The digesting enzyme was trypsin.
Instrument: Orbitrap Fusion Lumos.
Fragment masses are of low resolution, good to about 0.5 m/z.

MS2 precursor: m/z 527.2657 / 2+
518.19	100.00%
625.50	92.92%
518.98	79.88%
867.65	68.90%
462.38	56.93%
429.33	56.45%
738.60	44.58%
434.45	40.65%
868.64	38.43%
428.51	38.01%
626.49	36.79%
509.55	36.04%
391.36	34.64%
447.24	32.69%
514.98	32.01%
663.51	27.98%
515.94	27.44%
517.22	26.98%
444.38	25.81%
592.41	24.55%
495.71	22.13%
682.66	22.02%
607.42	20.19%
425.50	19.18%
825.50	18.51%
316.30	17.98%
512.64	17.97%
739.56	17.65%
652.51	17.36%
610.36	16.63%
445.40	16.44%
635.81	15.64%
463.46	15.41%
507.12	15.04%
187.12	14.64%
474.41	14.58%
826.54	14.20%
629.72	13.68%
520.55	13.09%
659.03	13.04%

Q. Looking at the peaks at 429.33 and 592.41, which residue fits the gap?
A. The separation is 163.08, consistent with tyrosine (Y) at residue mass 163.06.

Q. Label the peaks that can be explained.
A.
mz,ion
187.12,b2+
316.30,b3+
391.36,y3+
425.50,y7-H2O++
429.33,b4+
434.45,y7++
444.38,y4-H2O+
462.38,y4+
463.46,y4+ iso1
518.19,prec-H2O++
592.41,b5+
607.42,y5-H2O+
625.50,y5+
626.49,y5+ iso1
663.51,b6+
738.60,y6+
739.56,y6+ iso1
867.65,y7+
868.64,y7+ iso1

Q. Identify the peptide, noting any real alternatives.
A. GEEIYAPFK (secure)

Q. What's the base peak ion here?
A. The ion at m/z 518.19 is prec-H2O++, corresponding to the whole peptide after loss of water.

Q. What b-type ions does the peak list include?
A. b2, b3, b4, b5 and b6.

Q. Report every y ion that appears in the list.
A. y3, y4, y5, y6 and y7.

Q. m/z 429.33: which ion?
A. m/z 429.33 = b4+; the first 4 residues (GEEI), charge 1+.